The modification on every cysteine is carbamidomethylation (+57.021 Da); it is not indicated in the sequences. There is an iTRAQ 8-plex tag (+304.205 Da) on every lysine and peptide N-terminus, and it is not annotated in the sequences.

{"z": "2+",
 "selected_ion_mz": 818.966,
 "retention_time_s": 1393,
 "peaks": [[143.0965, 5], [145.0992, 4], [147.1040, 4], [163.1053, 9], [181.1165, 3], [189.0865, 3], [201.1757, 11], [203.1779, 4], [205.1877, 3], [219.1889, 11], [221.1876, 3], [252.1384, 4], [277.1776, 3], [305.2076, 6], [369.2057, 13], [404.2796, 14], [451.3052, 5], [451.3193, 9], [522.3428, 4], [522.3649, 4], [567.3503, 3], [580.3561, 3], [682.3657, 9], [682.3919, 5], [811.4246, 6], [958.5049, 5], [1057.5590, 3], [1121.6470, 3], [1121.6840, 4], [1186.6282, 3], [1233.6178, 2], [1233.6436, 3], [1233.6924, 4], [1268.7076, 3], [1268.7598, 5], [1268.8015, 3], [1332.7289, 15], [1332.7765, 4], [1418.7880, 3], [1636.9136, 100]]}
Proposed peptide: VYDEFVEK
ID confidence: 0.99
PTMs: only the fixed ones; Molecular formula: C62[13C]14H117N15[15N]2O22; Explained intensity: 49%; Bonds covered: 6 of 7; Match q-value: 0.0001; Order taken from the database: F5-V6
Annotated peaks:
- 1636.91: prec+
- 404.28: b1+
- 682.37: b3+
- 451.32: y1+
- 811.42: b4+
- 1057.56: b6+
- 580.36: y2+
- 567.35: b2+
- 1233.62: y7+

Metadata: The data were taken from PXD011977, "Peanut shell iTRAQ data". This one is from Arachis hypogaea. Sample conditions: run type: fraction series; material: shell; extract: high-pH reversed-phase peptide fraction; itraq channels: mixed treatment conditions. Digestion of the proteins employed trypsin. The instrument in this experiment was TripleTOF 5600.